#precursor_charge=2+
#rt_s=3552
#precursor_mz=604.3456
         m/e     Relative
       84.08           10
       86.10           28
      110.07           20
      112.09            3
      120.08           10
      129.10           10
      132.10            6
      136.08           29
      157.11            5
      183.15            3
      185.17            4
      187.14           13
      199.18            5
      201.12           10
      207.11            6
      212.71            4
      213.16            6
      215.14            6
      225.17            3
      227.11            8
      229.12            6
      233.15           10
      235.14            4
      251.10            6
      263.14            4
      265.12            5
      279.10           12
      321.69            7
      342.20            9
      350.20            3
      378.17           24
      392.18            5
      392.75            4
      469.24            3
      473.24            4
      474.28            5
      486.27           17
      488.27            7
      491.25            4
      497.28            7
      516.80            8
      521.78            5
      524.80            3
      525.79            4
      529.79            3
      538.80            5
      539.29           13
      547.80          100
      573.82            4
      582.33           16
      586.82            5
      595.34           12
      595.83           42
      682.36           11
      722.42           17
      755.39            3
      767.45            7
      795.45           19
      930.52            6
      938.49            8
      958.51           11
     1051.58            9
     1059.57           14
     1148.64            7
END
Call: no confident match
Observed mass: 1206.677 Da

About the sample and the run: Source species: Homo sapiens. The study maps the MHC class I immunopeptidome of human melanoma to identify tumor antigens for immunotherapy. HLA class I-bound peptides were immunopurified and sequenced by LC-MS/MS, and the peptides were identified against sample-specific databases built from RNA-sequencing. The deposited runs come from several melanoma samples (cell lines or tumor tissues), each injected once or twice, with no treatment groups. Conditions of this sample: extract: MHC class I immunoprecipitated peptides. The workflow contained no protease digestion step. Spectra were acquired on orbitrap.